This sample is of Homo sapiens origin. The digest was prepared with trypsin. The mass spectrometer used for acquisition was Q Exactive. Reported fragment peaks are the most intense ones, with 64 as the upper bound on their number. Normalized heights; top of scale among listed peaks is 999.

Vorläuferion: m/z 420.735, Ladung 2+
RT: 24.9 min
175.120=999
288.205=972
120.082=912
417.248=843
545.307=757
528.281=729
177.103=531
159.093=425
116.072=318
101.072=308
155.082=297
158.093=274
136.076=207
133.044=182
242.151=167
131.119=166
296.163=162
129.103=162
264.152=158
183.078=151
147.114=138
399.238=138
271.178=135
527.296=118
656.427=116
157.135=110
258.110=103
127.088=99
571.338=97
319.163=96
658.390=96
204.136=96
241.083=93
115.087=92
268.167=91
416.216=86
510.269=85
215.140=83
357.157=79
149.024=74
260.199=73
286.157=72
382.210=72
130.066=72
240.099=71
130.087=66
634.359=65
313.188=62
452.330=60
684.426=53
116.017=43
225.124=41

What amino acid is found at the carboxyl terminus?
That is arginine (R).

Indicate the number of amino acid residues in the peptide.
It has 7 residues.

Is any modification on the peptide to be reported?
Yes, the peptide is modified: cyclisation to pyroglutamate on the N-terminus.

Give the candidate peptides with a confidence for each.
#1 (pyro)-QALQELR (confident)

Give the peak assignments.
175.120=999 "y1"
288.205=972 "y2"
120.082=912 "unassigned"
417.248=843 "y3"
545.307=757 "y4"
528.281=729 "y4-17"
177.103=531 "unassigned"
159.093=425 "unassigned"
116.072=318 "unassigned"
101.072=308 "imm(Q)"
155.082=297 "a2"
158.093=274 "y1-17"
136.076=207 "unassigned"
133.044=182 "unassigned"
242.151=167 "internal LQ"
131.119=166 "unassigned"
296.163=162 "b3"
129.103=162 "unassigned"
264.152=158 "y4-18^2"
183.078=151 "b2"
147.114=138 "unassigned"
399.238=138 "y3-18"
271.178=135 "y2-17"
527.296=118 "y4-18"
656.427=116 "unassigned"
157.135=110 "unassigned"
258.110=103 "internal QE"
127.088=99 "unassigned"
571.338=97 "unassigned"
319.163=96 "unassigned"
658.390=96 "y5"
204.136=96 "unassigned"
241.083=93 "unassigned"
115.087=92 "unassigned"
268.167=91 "a3"
416.216=86 "unassigned"
510.269=85 "unassigned"
215.140=83 "unassigned"
357.157=79 "unassigned"
149.024=74 "unassigned"
260.199=73 "unassigned"
286.157=72 "unassigned"
382.210=72 "unassigned"
130.066=72 "unassigned"
240.099=71 "internal QE-18"
130.087=66 "unassigned"
634.359=65 "unassigned"
313.188=62 "internal ALQ"
452.330=60 "unassigned"
684.426=53 "unassigned"
116.017=43 "unassigned"
225.124=41 "unassigned"